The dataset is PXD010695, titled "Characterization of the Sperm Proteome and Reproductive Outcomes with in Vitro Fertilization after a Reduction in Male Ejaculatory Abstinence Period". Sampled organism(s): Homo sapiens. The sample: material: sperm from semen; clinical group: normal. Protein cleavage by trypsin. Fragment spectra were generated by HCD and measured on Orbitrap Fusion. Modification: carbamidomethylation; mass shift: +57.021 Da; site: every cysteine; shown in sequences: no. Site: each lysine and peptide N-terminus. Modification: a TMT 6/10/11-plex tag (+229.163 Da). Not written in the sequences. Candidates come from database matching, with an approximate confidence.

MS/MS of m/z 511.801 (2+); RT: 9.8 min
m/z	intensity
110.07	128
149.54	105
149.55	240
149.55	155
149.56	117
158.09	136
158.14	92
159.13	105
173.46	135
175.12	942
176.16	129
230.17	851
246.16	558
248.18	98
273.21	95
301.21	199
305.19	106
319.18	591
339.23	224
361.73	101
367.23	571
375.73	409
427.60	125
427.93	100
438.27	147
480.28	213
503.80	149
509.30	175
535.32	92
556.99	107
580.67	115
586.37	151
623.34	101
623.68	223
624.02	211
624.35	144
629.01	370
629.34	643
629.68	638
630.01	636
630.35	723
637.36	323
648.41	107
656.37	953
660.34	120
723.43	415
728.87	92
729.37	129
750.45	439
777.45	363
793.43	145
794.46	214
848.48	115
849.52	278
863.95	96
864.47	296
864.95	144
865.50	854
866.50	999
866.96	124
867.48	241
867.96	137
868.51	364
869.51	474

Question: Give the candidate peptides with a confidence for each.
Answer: HPALEAR
ID confidence: fairly high

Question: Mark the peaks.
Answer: y6 at 656.37, y1 at 175.12, cleaved tag at 230.17, b1 at 367.23, y2 at 246.16, b5 at 777.45, a1 at 339.23, y1-NH3 at 158.09, immonium H at 110.07, b6 at 848.48, b4 at 648.41, b3 at 535.32

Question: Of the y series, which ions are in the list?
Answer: y1, y2 and y6.

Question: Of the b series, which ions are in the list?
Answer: b1, b3, b4, b5 and b6.

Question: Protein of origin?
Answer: EKC/KEOPS complex subunit TP53RK (TP53RK, Q96S44), residues 69 to 75.